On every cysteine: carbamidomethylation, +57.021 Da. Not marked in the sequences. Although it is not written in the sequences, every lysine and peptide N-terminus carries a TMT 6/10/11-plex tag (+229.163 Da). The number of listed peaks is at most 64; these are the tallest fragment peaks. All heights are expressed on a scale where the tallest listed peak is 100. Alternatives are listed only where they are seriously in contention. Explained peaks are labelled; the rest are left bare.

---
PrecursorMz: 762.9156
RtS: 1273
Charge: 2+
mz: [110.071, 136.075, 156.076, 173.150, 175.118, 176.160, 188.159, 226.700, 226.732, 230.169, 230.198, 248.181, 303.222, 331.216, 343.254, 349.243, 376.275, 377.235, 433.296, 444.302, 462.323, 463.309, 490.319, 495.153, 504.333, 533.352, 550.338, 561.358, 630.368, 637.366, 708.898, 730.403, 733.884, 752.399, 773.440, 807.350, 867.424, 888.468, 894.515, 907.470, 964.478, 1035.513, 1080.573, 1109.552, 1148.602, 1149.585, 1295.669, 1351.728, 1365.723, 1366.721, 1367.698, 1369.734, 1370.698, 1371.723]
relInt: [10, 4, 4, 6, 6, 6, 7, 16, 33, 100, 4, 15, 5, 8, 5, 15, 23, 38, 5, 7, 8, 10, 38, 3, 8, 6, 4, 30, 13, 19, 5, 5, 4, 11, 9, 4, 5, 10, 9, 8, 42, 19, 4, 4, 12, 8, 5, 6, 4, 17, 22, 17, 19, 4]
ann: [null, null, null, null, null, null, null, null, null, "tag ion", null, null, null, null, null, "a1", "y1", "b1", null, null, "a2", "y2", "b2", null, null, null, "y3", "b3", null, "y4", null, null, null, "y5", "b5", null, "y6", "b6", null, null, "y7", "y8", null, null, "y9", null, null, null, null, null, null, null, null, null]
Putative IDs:
- FLAPDDSSSK	99%
Modified residues: only the fixed ones
Intensity explained: 56%
Cleavages seen: 9 of 9
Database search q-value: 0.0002
Observed mass: 1523.817 Da
Order taken from the database: none

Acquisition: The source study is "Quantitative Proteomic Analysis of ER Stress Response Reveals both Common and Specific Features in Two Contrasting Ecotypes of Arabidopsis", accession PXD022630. The sample was prepared from Arabidopsis thaliana. Sample details: material: whole seedlings. Proteolysis: trypsin. How were the spectra acquired? On Q Exactive, using HCD.